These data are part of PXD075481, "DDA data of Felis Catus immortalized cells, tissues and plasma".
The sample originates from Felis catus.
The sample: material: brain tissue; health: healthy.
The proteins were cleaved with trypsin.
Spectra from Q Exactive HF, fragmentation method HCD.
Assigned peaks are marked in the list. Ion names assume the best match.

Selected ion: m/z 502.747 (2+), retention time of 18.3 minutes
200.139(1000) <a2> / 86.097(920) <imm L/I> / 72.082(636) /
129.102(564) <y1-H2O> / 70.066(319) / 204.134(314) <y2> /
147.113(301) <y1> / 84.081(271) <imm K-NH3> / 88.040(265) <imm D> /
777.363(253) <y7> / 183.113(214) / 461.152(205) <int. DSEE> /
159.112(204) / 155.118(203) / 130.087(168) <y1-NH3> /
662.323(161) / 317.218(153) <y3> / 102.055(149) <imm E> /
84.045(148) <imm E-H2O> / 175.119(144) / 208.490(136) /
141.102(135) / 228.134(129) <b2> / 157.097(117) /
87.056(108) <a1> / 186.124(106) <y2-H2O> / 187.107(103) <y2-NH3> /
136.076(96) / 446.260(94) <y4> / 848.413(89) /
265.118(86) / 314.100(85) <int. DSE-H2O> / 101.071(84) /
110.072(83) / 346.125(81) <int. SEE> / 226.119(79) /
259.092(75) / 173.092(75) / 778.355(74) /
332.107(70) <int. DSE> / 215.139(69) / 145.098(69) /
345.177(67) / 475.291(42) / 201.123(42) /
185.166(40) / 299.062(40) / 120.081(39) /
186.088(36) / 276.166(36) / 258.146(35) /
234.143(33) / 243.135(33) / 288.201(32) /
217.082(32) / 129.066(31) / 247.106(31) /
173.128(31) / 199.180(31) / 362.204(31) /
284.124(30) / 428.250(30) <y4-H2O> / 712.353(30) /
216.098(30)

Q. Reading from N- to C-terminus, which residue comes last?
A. K, lysine.

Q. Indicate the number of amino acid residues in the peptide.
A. Residue count: 9.

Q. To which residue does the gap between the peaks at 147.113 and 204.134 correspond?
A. The match is glycine (G): gap 57.021, residue mass 57.021.

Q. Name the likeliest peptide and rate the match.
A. NIDSEEIGK (99%)

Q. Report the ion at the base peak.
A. Ion a2 is the peak at m/z 200.139: the first 2 residues (NI), charge 1+, minus CO.